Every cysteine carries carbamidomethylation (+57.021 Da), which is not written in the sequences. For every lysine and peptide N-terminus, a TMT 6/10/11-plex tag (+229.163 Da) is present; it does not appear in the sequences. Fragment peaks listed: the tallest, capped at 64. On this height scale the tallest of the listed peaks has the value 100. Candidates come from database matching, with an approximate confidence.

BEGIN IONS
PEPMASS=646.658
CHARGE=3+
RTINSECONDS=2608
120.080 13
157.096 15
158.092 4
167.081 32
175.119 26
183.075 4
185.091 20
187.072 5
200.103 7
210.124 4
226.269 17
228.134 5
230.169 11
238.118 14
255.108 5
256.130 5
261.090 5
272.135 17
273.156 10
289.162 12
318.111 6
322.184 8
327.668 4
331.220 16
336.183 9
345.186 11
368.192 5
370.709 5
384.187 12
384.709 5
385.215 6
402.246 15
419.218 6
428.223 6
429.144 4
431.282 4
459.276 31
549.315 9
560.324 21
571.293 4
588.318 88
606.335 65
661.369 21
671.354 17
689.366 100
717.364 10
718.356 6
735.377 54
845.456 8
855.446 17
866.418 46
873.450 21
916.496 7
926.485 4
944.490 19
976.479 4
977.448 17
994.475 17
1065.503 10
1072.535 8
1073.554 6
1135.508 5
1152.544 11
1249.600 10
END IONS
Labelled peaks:
175.119  y1+
289.162  y2+
402.246  y3+
549.315  y4+
606.335  y5+
735.377  y6+
368.192  y6++
866.418  y7+
994.475  y8+
1152.544  y10+
1249.600  y11+
331.220  b1+
459.276  b2+
588.318  b3+
689.366  b4+
873.450  b6+
944.490  b7+
158.092  y1-NH3+
272.135  y2-NH3+
385.215  y3-NH3+
717.364  y6-H2O+
718.356  y6-NH3+
977.448  y8-NH3+
1135.508  y10-NH3+
571.293  b3-NH3+
671.354  b4-H2O+
855.446  b6-H2O+
926.485  b7-H2O+
431.282  a2+
560.324  a3+
661.369  a4+
845.456  a6+
916.496  a7+
157.096  internal-PS-CO
167.081  internal-PS-H2O
185.091  internal-PS
187.072  internal-EG
200.103  internal-AQ
228.134  internal-LN
238.118  internal-PSA-H2O
256.130  internal-PSA
261.090  internal-ME
318.111  internal-MEG
384.187  internal-PSAQ
120.080  Imm-F
230.169  whole tag
Leading candidate: TQETPSAQMEGFLNR
ID confidence: secure, 99%
Modified residues: only the fixed ones; Backbone bonds with an ion: 14 of 14; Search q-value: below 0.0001; From protein: Spectrin beta chain, non-erythrocytic 1 (SPTBN1, Q01082); Order taken from the database: none

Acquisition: In terms of species, the sample is from Homo sapiens. Recorded for this sample: strain: SaOS-2; material: osteosarcoma cells; tmt mix: MST4 overexpression and empty vector control, three replicates each. Proteolysis: trypsin. These are HCD spectra acquired on Orbitrap Fusion.